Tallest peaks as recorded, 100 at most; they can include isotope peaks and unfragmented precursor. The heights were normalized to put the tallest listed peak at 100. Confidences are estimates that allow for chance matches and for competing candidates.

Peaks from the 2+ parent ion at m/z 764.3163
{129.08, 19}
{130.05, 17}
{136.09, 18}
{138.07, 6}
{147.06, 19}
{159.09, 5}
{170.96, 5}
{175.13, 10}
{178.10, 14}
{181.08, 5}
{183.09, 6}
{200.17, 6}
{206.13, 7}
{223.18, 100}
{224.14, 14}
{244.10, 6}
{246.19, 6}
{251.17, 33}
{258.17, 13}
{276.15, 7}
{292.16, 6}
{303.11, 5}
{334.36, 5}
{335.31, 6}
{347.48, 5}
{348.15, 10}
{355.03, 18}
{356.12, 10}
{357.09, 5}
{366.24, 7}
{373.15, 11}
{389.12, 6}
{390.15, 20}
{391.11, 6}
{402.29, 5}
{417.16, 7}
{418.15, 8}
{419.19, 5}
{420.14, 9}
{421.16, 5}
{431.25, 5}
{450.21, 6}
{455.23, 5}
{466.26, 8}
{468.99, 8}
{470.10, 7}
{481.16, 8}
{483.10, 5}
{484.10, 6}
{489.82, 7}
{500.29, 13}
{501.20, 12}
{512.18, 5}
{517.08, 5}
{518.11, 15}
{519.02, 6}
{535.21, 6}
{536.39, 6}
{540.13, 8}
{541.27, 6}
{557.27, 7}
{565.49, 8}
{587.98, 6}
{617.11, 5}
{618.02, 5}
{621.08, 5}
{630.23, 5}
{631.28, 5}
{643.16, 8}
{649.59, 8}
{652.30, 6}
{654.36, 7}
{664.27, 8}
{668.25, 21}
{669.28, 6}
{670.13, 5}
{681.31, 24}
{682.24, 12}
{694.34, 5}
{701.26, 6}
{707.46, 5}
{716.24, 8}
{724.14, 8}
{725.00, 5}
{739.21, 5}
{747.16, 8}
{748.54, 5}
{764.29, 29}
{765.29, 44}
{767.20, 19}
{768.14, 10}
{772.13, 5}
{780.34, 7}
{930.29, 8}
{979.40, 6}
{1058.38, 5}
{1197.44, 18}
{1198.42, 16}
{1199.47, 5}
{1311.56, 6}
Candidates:
  HIDCAQVY[+79.9663]QNEK	very high, 99%
Monoisotopic mass: 1526.6225 Da; Precursor mass error: -2.9 ppm; Protein match: Aldo-keto reductase family 1 member B1 (Akr1b1, P45376); Organism: Mus musculus; Measured neutral mass: 1526.618 Da; Residues whose order the peaks leave open: H1-I2, C4-A5
Explained peaks:
| m/z | ion |
|---|---|
| 129.08 | y1-H2O |
| 147.06 | y1 |
| 223.18 | a2 |
| 251.17 | b2 |
| 258.17 | y2-H2O |
| 276.15 | y2 |
| 348.15 | b3-H2O |
| 366.24 | b3 |
| 373.15 | y3-NH3 |
| 390.15 | y3 |
| 391.11 | y3 isotope |
| 500.29 | y4-H2O |
| 512.18 | a5 |
| 518.11 | y4 |
| 519.02 | y4 isotope |
| 540.13 | b5 |
| 668.25 | b6 |
| 669.28 | b6 isotope |
| 767.20 | b7 |
| 768.14 | b7 isotope |

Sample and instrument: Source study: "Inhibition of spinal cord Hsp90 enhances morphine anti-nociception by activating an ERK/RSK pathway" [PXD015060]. The sample was obtained from Mus musculus. Spinal cord lysates (100 µg) separated by 10% SDS-PAGE, Coomassie stained, each lane cut into six slices, in-gel trypsin digestion, C18 desalting; LC-MS/MS on Orbitrap Fusion Lumos. Sample conditions: material: spinal cord lysate; extract: SDS-PAGE gel slice, in-gel trypsin digest. The mass spectrometer was Orbitrap Fusion Lumos. MS2 resolution: low (0.5 m/z tolerance).